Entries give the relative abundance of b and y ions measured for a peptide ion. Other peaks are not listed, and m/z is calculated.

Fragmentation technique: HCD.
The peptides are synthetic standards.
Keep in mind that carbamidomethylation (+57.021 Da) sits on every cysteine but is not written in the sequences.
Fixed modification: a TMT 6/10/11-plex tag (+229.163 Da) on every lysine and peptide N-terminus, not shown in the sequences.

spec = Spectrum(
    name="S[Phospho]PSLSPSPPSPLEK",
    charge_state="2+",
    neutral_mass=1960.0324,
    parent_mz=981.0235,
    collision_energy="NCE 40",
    peakList={376.276: (94, "y1"), 397.169: (88, "b1"), 498.800: (35, "y7++"), 505.318: (40, "y2"), 618.402: (8, "y3"), 715.455: (95, "y4"), 781.369: (2, "b5"), 802.487: (20, "y5"), 899.540: (34, "y6"), 965.454: (2, "b7"), 996.593: (100, "y7"), 1083.625: (8, "y8"), 1180.677: (22, "y9"), 1267.710: (7, "y10"), 1564.878: (3, "y13")}
)

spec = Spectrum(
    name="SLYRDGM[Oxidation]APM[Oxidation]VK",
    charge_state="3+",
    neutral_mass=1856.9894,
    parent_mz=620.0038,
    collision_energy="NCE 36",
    peakList={311.693: (2, "y3++"), 317.202: (24, "b1"), 360.220: (74, "y4++"), 375.229: (24, "b4++"), 376.276: (100, "y1"), 430.286: (26, "b2"), 432.742: (76, "b5++"), 461.253: (17, "b6++"), 475.344: (69, "y2"), 534.771: (20, "b7++"), 570.289: (28, "b8++"), 593.350: (67, "b3"), 618.816: (7, "b9++"), 622.380: (19, "y3"), 692.334: (6, "b10++"), 719.432: (59, "y4"), 790.469: (17, "y5"), 864.478: (15, "b5"), 921.499: (4, "b6"), 994.526: (7, "y7"), 1139.572: (7, "b8"), 1482.728: (6, "b11")}
)

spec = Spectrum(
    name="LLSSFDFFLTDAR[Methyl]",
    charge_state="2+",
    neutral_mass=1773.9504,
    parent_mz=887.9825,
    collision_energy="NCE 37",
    peakList={189.135: (92, "y1"), 260.172: (100, "y2"), 343.254: (41, "b1"), 375.199: (3, "y3"), 456.338: (19, "b2"), 476.246: (2, "y4"), 543.370: (10, "b3"), 589.330: (2, "y5"), 630.402: (6, "b4"), 736.399: (2, "y6"), 777.471: (3, "b5"), 883.467: (15, "y7"), 892.498: (23, "b6"), 998.494: (2, "y8"), 1039.566: (11, "b7"), 1145.563: (2, "y9"), 1186.635: (6, "b8"), 1232.595: (3, "y10"), 1299.719: (2, "b9"), 1319.627: (6, "y11"), 1432.711: (5, "y12"), 1515.793: (3, "b11")}
)

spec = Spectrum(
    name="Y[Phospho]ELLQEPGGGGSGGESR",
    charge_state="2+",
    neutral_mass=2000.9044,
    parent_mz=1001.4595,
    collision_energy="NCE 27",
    peakList={175.119: (10, "y1"), 262.151: (26, "y2"), 448.215: (4, "y4"), 473.200: (9, "b1"), 505.237: (4, "y5"), 602.242: (15, "b2"), 649.290: (4, "y7"), 706.311: (6, "y8"), 715.327: (15, "b3"), 763.333: (5, "y9"), 820.354: (3, "y10"), 828.411: (25, "b4"), 917.407: (100, "y11"), 956.469: (34, "b5"), 1046.450: (29, "y12"), 1085.512: (85, "b6"), 1174.508: (18, "y13"), 1287.592: (12, "y14"), 1400.676: (9, "y15"), 1740.768: (6, "b15")}
)

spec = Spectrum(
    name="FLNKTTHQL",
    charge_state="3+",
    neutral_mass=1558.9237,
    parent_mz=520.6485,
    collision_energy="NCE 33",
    peakList={132.102: (4, "y1"), 260.160: (14, "y2"), 377.239: (4, "b1"), 397.219: (11, "y3"), 481.315: (12, "b4++"), 490.323: (2, "b2"), 498.267: (3, "y4"), 531.839: (22, "b5++"), 582.363: (100, "b6++"), 604.366: (2, "b3"), 650.893: (95, "b7++"), 714.922: (2, "b8++")}
)

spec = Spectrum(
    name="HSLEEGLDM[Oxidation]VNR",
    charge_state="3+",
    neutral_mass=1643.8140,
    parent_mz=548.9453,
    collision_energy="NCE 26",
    peakList={175.119: (8, "y1"), 227.634: (9, "b2++"), 268.136: (3, "y4++"), 284.176: (20, "b3++"), 289.162: (21, "y2"), 325.650: (15, "y5++"), 348.698: (84, "b4++"), 367.229: (12, "b1"), 382.192: (12, "y6++"), 388.230: (21, "y3"), 410.703: (12, "y7++"), 413.219: (66, "b5++"), 441.730: (100, "b6++"), 454.261: (30, "b2"), 475.224: (6, "y8++"), 498.272: (13, "b7++"), 535.266: (28, "y4"), 539.745: (4, "y9++"), 555.785: (32, "b8++"), 567.345: (38, "b3"), 596.287: (1, "y10++"), 629.303: (14, "b9++"), 650.293: (93, "y5"), 678.837: (2, "b10++"), 696.388: (35, "b4"), 735.858: (1, "b11++"), 763.377: (17, "y6"), 820.398: (53, "y7"), 825.430: (20, "b5"), 882.452: (38, "b6"), 949.441: (29, "y8"), 995.536: (7, "b7"), 1078.483: (13, "y9"), 1110.563: (2, "b8")}
)

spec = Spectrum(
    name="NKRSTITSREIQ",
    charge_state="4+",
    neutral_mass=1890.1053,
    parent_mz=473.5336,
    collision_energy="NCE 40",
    peakList={147.076: (100, "y1"), 260.160: (15, "y2"), 286.529: (45, "b3+++"), 315.540: (10, "b4+++"), 344.213: (15, "b1"), 349.222: (16, "b5+++"), 351.239: (53, "b2++"), 386.917: (7, "b6+++"), 420.599: (22, "b7+++"), 449.610: (32, "b8+++"), 501.644: (19, "b9+++"), 516.640: (4, "y11+++"), 523.330: (7, "b5++"), 544.658: (14, "b10+++"), 545.304: (12, "y4"), 582.353: (7, "b11+++"), 595.828: (4, "y10++"), 630.395: (5, "b7++"), 632.336: (32, "y5"), 673.911: (15, "b8++"), 733.384: (56, "y6"), 846.468: (14, "y7"), 947.516: (7, "y8"), 1034.548: (11, "y9")}
)